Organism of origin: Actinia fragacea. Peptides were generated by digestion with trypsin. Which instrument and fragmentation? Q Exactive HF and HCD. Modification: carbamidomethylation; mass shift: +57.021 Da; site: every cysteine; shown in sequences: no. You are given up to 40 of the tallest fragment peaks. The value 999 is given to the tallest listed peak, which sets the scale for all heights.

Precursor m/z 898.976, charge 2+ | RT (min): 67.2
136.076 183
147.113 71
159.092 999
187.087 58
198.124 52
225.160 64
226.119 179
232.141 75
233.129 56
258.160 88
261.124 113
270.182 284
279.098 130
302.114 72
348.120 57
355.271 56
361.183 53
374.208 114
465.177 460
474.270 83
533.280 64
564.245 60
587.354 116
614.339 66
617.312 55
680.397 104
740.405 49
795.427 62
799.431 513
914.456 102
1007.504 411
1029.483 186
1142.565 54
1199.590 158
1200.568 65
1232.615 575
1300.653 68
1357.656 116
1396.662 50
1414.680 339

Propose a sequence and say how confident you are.
VGIIGGTGIDDPDILEGR (confidence 99%)

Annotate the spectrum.
232.14 -> y2+ | 361.18 -> y3+ | 474.27 -> y4+ | 587.35 -> y5+ | 799.43 -> y7+ | 914.46 -> y8+ | 1029.48 -> y9+ | 1142.57 -> y10+ | 1199.59 -> y11+ | 1300.65 -> y12+ | 1357.66 -> y13+ | 1414.68 -> y14+ | 270.18 -> b3+ | 1396.66 -> y14-H2O+

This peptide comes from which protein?
S-methyl-5'-thioadenosine phosphorylase (LOC116299159, A0A6P8I522, Actinia tenebrosa), residues 8 to 25.

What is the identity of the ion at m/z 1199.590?
The annotation at m/z 1199.590 is y11+, which stands for the last 11 residues (GIDDPDILEGR), charge 1+.